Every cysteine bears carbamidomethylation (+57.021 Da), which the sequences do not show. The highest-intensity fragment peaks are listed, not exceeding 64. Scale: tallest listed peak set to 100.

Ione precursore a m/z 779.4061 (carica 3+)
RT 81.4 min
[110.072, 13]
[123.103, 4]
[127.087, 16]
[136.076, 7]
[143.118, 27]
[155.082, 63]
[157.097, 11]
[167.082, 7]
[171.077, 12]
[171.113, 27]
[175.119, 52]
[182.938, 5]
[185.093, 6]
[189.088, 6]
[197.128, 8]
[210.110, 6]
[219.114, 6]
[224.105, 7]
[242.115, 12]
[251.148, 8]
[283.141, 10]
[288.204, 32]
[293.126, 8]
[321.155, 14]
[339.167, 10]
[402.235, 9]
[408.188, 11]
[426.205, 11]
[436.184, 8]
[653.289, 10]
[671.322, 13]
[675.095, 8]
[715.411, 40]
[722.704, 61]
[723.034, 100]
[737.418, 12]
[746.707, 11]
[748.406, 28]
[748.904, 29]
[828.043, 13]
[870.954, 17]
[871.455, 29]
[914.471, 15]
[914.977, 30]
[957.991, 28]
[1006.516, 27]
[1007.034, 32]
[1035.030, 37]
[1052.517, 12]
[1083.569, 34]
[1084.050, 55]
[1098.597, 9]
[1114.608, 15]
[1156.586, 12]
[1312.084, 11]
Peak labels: y1 +R = 175.119, y6 = 715.411, y11 = 1114.608, y15++ = 748.406, y18++ +GST = 870.954, y19++ +S = 914.471, y20++ +S = 957.991, y21++ +P = 1006.516, y22++ +G = 1035.030, y23++ +P = 1083.569, y23+++ = 722.704, b2 +VA = 171.113, a2 = 143.118, internal-GPS-H2O = 224.105, internal-GPS = 242.115, internal-PGQ = 283.141, internal-PGPS = 339.167, y23+++ M+1 = 723.034, y15++ M+1 = 748.904, y18++ M+1 = 871.455, y19++ M+1 = 914.977
Candidate sequences:
1. VAPGPSSGSTPGQVPGSSALSSPRR | probable
PTMs: none
Chemical formula: C97H162N32O35
Precursor mass error: +3.6 ppm
Measured neutral mass: 2335.196 Da

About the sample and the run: Source organism: Homo sapiens. Recorded for this sample: strain: HEK293T; material: cells; method: Q Exactive, data-dependent MS/MS. Digestion protease: trypsin. Peptides were fragmented with HCD.